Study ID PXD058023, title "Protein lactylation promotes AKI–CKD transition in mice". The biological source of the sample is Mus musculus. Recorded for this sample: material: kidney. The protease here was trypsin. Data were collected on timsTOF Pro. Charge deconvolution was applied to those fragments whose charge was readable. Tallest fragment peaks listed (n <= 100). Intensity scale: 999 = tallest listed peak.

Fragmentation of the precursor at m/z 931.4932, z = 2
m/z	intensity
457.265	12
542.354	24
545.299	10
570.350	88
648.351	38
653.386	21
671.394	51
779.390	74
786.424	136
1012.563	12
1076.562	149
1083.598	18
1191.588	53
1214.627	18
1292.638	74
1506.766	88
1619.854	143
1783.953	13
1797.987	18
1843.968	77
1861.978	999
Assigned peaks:
int. EIK(+86.04): 457.265
a4: 542.354
b4: 570.350
y6: 648.351
b5-H2O: 653.386
b5: 671.394
y7: 779.390
b6: 786.424
y10-CH4SO: 1012.563
y10: 1076.562
b9: 1083.598
y11: 1191.588
b10: 1214.627
y12: 1292.638
y13: 1506.766
y14: 1619.854
p: 1861.978
Ranking:
1. LEIK(+86.04)TDPSIMGGM(+15.99)IVR	weak, 40%
2. anything else	weak, 60%